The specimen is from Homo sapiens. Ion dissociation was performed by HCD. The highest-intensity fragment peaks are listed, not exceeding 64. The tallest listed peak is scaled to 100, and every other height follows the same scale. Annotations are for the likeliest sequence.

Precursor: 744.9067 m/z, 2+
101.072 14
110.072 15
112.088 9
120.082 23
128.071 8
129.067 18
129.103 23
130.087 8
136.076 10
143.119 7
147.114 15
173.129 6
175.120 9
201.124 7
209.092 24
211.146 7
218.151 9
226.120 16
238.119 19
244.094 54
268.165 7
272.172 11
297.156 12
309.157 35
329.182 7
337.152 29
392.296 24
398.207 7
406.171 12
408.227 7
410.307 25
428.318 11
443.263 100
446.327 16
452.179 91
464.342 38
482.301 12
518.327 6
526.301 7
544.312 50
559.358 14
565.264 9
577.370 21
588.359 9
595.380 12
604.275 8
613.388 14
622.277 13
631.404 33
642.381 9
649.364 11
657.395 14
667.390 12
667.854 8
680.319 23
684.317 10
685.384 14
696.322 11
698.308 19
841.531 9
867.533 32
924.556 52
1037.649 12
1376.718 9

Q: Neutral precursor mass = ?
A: Taking the proton mass 1.00728 off the m/z and then multiplying by 2 gives 1487.799 Da.

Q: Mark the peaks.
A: 443.263 y4, 452.179 b5, 244.094 GAD internal, 924.556 y9, 544.312 y5, 309.157 a4, 867.533 y8, 337.152 b4, 209.092 b2, 129.103 y1-H2O, 238.119 a3, 129.067 GA internal, 226.120 PQ internal, 147.114 y1, 657.395 y6, 101.072 Imm-Q, 1037.649 y10, 297.156 PQA internal, 565.264 b6, 218.151 y2, 130.087 y1-NH3, 604.275 b7-H2O, 329.182 y3-NH3, 201.124 y2-NH3, 526.301 y5-H2O, 211.146 PL internal, 268.165 LGP internal, 398.207 TPQA internal

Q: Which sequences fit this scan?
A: (pyro)-QPGADLGPLITPQAK - 99%

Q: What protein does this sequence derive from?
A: Methylmalonate-semialdehyde/malonate-semialdehyde dehydrogenase [acylating], mitochondrial (ALDH6A1, Q02252), residues 350 to 364.